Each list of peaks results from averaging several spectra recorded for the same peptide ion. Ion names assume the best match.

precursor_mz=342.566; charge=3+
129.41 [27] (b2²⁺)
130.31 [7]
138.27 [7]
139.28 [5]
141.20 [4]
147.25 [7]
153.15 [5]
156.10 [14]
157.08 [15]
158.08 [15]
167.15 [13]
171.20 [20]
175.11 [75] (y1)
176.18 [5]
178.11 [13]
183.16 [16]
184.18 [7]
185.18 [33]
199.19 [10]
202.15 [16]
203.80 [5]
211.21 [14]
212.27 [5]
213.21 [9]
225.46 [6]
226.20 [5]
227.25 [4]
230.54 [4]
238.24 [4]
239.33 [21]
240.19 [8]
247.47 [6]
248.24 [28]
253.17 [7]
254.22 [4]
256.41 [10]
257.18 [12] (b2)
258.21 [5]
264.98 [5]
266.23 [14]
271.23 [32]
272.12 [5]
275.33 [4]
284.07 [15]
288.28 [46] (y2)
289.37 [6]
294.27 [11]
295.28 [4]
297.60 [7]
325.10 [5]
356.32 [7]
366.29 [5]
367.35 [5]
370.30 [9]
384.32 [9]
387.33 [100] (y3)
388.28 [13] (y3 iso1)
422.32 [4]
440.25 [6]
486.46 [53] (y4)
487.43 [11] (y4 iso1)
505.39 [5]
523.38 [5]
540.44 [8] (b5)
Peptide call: KKPSVVVIR - almost certain, 99%
Modified residues: none
Molecular formula: C47H88N14O11
Calculated monoisotopic mass: 1024.6757 Da
Bond coverage: 5 of 8
Order not fixed by the main ion series: P3-V5

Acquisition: The biological source of the sample is Zea mays. MS2 fragmentation method: HCD. The fragment scans are low resolution (about ±0.5 m/z).